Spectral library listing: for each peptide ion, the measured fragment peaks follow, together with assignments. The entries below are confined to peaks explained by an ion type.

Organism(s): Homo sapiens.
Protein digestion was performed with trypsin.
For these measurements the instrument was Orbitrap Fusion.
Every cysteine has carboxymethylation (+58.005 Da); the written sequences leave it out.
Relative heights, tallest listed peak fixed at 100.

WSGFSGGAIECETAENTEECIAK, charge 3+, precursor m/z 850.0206
m/z = 159.091; h = 41; annotation = immonium W
m/z = 173.091; h = 11; annotation = TA internal
m/z = 198.085; h = 4; annotation = NT-H2O internal
m/z = 200.139; h = 7; annotation = y2-H2O+
m/z = 201.086; h = 10; annotation = AE internal
m/z = 213.086; h = 10; annotation = ET-H2O internal
m/z = 216.098; h = 6; annotation = NT internal
m/z = 218.149; h = 33; annotation = y2+
m/z = 231.096; h = 6; annotation = ET internal
m/z = 243.134; h = 5; annotation = IE internal
m/z = 246.124; h = 7; annotation = a2+
m/z = 263.069; h = 12; annotation = EC-CO internal
m/z = 273.054; h = 7; annotation = EC-H2O internal
m/z = 273.118; h = 7; annotation = SGGA internal
m/z = 274.117; h = 12; annotation = b2+
m/z = 291.064; h = 19; annotation = EC internal
m/z = 331.139; h = 8; annotation = b3+
m/z = 331.232; h = 11; annotation = y3+
m/z = 374.102; h = 21; annotation = CET-H2O internal
m/z = 392.110; h = 6; annotation = CET internal
m/z = 402.096; h = 6; annotation = ECE-H2O internal
m/z = 420.105; h = 6; annotation = ECE internal
m/z = 450.215; h = 16; annotation = a4+
m/z = 474.204; h = 6; annotation = y8-H2O++
m/z = 474.705; h = 8; annotation = y8-NH3++
m/z = 478.211; h = 7; annotation = b4+
m/z = 492.248; h = 27; annotation = y4+
m/z = 521.151; h = 6; annotation = ECET internal
m/z = 565.240; h = 10; annotation = b5+
m/z = 621.289; h = 28; annotation = y5+
m/z = 679.283; h = 7; annotation = b7+
m/z = 732.313; h = 22; annotation = b8-H2O+
m/z = 750.327; h = 76; annotation = b8+
m/z = 769.808; h = 5; annotation = y13-H2O++
m/z = 833.361; h = 6; annotation = y7-H2O+
m/z = 835.412; h = 11; annotation = a9+
m/z = 845.389; h = 15; annotation = b9-H2O+
m/z = 863.404; h = 44; annotation = b9+
m/z = 947.410; h = 23; annotation = y8-H2O+
m/z = 948.399; h = 32; annotation = y8-NH3+
m/z = 955.395; h = 6; annotation = y17-NH3++
m/z = 965.423; h = 100; annotation = y8+
m/z = 974.432; h = 14; annotation = b10-H2O+
m/z = 992.445; h = 44; annotation = b10+
m/z = 1076.455; h = 32; annotation = y9-H2O+
m/z = 1077.444; h = 31; annotation = y9-NH3+
m/z = 1094.465; h = 95; annotation = y9+
m/z = 1147.502; h = 8; annotation = y10-H2O+
m/z = 1148.484; h = 16; annotation = y10-NH3+
m/z = 1153.469; h = 15; annotation = b11+
m/z = 1165.501; h = 57; annotation = y10+
m/z = 1249.530; h = 18; annotation = y11-NH3+
m/z = 1266.546; h = 41; annotation = y11+
m/z = 1282.504; h = 13; annotation = b12+
m/z = 1365.539; h = 19; annotation = b13-H2O+
m/z = 1383.550; h = 6; annotation = b13+
m/z = 1395.579; h = 11; annotation = y12+
m/z = 1556.617; h = 13; annotation = y13+
m/z = 1667.629; h = 8; annotation = y14-H2O+
Assignment confidence: 98%

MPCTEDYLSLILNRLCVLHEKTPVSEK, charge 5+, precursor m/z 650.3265
m/z = 173.127; h = 6; annotation = LS-CO internal
m/z = 201.122; h = 2; annotation = LS internal
m/z = 363.189; h = 3; annotation = y3+
m/z = 489.161; h = 5; annotation = PCTE internal
m/z = 491.157; h = 2; annotation = b4+
m/z = 527.779; h = 8; annotation = y9++
m/z = 559.313; h = 3; annotation = y5+
m/z = 584.319; h = 2; annotation = y10++
m/z = 604.194; h = 6; annotation = PCTED internal
m/z = 604.320; h = 6; annotation = y15+++
m/z = 620.211; h = 2; annotation = b5+
m/z = 642.016; h = 23; annotation = y16+++
m/z = 646.726; h = 2; annotation = precursor-H2O^5
m/z = 646.919; h = 2; annotation = precursor-NH3^5
m/z = 647.122; h = 3; annotation = precursor-NH3^5 13C
m/z = 660.358; h = 2; annotation = y6+
m/z = 679.709; h = 40; annotation = y17+++
m/z = 717.405; h = 23; annotation = y18+++
m/z = 735.232; h = 22; annotation = b6+
m/z = 746.415; h = 100; annotation = y19+++
m/z = 771.416; h = 2; annotation = y7-NH3+
m/z = 784.109; h = 13; annotation = y20+++
m/z = 788.443; h = 4; annotation = y7+
m/z = 870.300; h = 3; annotation = a7+
m/z = 880.286; h = 5; annotation = b7-H2O+
m/z = 898.295; h = 25; annotation = b7+
m/z = 917.497; h = 5; annotation = y8+
m/z = 1011.370; h = 3; annotation = b8+
m/z = 1054.540; h = 3; annotation = y9+
m/z = 1080.398; h = 4; annotation = b9-H2O+
Assignment confidence: 99%